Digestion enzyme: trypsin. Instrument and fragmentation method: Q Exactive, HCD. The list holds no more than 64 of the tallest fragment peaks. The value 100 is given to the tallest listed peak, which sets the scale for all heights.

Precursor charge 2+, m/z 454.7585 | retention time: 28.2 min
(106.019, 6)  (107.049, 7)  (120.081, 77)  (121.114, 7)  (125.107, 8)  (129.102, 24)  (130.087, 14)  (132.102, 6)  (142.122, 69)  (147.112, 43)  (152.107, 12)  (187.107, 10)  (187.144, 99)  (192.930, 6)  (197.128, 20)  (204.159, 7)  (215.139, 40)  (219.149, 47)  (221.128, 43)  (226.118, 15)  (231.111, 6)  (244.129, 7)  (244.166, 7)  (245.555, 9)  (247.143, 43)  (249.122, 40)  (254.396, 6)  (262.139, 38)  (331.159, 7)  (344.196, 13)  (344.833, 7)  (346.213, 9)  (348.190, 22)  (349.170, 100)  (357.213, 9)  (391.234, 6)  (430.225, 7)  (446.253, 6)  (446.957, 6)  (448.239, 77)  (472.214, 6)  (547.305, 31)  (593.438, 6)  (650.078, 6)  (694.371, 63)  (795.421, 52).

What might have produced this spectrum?
ITFVVSDK
Confidence in the match: firm
Other possibilities: none

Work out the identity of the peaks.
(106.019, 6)[none]  (107.049, 7)[none]  (120.081, 77)[imm F]  (121.114, 7)[none]  (125.107, 8)[none]  (129.102, 24)[y1-H2O]  (130.087, 14)[y1-NH3]  (132.102, 6)[none]  (142.122, 69)[none]  (147.112, 43)[y1]  (152.107, 12)[none]  (187.107, 10)[internal VS]  (187.144, 99)[a2]  (192.930, 6)[none]  (197.128, 20)[b2-H2O]  (204.159, 7)[none]  (215.139, 40)[b2]  (219.149, 47)[internal FV-CO]  (221.128, 43)[internal TF-CO]  (226.118, 15)[none]  (231.111, 6)[internal TF-H2O]  (244.129, 7)[y2-H2O]  (244.166, 7)[none]  (245.555, 9)[none]  (247.143, 43)[internal FV]  (249.122, 40)[internal TF]  (254.396, 6)[none]  (262.139, 38)[y2]  (331.159, 7)[y3-H2O]  (344.196, 13)[b3-H2O]  (344.833, 7)[none]  (346.213, 9)[internal FVV]  (348.190, 22)[internal TFV]  (349.170, 100)[y3]  (357.213, 9)[none]  (391.234, 6)[none]  (430.225, 7)[y4-H2O]  (446.253, 6)[none]  (446.957, 6)[none]  (448.239, 77)[y4]  (472.214, 6)[none]  (547.305, 31)[y5]  (593.438, 6)[none]  (650.078, 6)[none]  (694.371, 63)[y6]  (795.421, 52)[y7].

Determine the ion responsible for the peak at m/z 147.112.
The peak at m/z 147.112 is y1: the last residue (K), charge 1+.

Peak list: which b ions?
b2.